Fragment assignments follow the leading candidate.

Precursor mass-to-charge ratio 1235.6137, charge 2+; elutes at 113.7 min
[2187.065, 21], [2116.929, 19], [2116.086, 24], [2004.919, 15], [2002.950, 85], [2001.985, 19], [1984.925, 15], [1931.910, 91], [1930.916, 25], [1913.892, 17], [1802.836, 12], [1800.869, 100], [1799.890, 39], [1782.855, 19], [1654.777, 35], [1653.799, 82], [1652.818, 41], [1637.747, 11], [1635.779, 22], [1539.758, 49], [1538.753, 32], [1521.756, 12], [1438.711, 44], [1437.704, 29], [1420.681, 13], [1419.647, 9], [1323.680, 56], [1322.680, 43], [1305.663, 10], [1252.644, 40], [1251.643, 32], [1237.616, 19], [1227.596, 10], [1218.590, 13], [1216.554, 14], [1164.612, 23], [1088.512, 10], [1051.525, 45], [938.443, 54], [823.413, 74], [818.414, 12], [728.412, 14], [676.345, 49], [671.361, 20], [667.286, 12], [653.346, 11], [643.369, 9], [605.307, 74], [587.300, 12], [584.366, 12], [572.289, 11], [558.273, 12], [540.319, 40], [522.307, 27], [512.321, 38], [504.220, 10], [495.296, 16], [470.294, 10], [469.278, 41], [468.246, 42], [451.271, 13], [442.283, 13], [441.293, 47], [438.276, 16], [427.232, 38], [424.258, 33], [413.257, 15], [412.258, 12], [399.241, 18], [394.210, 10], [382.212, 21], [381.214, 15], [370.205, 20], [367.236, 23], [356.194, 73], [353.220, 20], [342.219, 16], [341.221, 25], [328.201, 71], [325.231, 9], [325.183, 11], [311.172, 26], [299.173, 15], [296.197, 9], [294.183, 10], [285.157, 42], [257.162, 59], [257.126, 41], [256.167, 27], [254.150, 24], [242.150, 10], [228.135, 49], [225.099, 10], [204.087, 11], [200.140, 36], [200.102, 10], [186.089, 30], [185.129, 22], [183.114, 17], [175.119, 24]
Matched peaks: 294.183 y2, 381.214 y3, 468.246 y4, 605.307 y5, 676.345 y6, 823.413 y7, 938.443 y8, 1051.525 y9, 1164.612 y10, 1251.643 y11, 1322.680 y12, 1437.704 y13, 1538.753 y14, 1652.818 y15, 1799.890 y16, 1930.916 y17, 186.089 b3, 285.157 b4, 356.194 b5, 469.278 b6, 540.319 b7, 671.361 b8, 587.300 y5-H2O, 1305.663 y12-NH3, 1420.681 y13-NH3, 1635.779 y15-NH3, 1782.855 y16-NH3, 1913.892 y17-NH3, 451.271 b6-H2O, 522.307 b7-H2O, 653.346 b8-H2O, 257.162 a4, 328.201 a5, 512.321 a7, 185.129 internal AL, 225.099 internal HS, 228.135 internal AGV, 256.167 internal ALA, 299.173 internal AGVA, 341.221 internal GVAL, 1252.644 y11 iso1, 1323.680 y12 iso1, 1438.711 y13 iso1, 1539.758 y14 iso1
Hits:
* GAGVALAMFNTDASIIDFAHSSFK: firm, 99%
Modifications: none | Monoisotopic mass: 2469.1998 Da | Precursor error: +5.3 ppm | Bonds covered: 20 of 23 | Order not fixed by the main ion series: G1-G3, F23-K24

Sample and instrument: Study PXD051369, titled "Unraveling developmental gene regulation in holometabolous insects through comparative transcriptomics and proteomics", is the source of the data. organism=Bombyx mori. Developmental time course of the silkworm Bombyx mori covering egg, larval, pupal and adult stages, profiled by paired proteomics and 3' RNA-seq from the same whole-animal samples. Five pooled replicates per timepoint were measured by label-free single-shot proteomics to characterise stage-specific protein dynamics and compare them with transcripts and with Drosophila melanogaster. Digestion protease: trypsin. How were the spectra acquired? On Orbitrap Exploris 480, using HCD.